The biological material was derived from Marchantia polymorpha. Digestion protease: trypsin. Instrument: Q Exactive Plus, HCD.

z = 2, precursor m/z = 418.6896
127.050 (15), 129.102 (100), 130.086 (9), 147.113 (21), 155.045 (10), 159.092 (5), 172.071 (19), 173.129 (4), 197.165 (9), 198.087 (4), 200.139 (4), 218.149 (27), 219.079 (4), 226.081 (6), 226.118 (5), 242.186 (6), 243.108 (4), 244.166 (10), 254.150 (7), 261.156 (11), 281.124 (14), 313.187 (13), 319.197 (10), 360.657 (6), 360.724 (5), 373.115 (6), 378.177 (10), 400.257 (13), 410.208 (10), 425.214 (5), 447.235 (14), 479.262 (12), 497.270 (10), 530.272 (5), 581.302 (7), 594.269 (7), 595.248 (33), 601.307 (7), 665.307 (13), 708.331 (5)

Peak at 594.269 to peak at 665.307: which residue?
Here the gap is 71.038, a match for alanine (A) with its residue mass of 71.037.

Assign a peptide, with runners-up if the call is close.
GNAM[+15.9949]WNK
How sure: near certain, 99%

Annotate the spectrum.
* 129.102 = y1-H2O
* 130.086 = y1-NH3
* 147.113 = y1
* 155.045 = b2-NH3
* 159.092 = W immonium
* 172.071 = b2
* 226.081 = b3-NH3
* 243.108 = b3
* 261.156 = y2
* 373.115 = b4-NH3
* 447.235 = y3
* 530.272 = y4-CH4SO
* 594.269 = y4
* 601.307 = y5-CH4SO
* 665.307 = y5

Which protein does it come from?
aconitate hydratase (AXG93_1409s1050, A0A176WHX0), residues 857 to 863.

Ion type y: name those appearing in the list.
y1, y2, y3, y4 and y5.